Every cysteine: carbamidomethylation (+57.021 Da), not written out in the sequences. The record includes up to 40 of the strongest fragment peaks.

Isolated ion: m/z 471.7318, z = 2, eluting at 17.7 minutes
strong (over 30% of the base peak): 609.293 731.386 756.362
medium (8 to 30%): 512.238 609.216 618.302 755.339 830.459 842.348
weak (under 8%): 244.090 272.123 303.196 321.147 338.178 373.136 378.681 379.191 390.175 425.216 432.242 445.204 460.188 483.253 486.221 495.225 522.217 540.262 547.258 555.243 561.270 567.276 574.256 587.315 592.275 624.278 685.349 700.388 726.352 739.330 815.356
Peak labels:
272.123: int PSS
321.147: y2-NH3
338.178: y2
378.681: y6^2+
425.216: y3
495.225: y4-NH3
512.238: y4
592.275: y5-NH3
609.293: y5
739.330: y6-NH3
756.362: y6
Candidate peptides:
- SVFPSSYR (99%)
Mods: none
Calculated mass: 941.4607 Da
Share of listed intensity explained: 57%
Bonds covered: 5 of 7
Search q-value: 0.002
Measured neutral mass: 941.449 Da
Peptide ends: one end was not made by the enzyme
Order taken from the database: S1-V2, Y7-R8

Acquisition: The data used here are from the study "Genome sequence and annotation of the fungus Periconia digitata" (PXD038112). The sample comes from Periconia digitata. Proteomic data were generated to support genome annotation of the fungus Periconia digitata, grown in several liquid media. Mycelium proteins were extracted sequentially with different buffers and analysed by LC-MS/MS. Experimental condition: strain: Y3 (CNCM I-4278); material: mycelium. Proteins were proteolysed with trypsin. Mass spectrometer used: timsTOF Pro.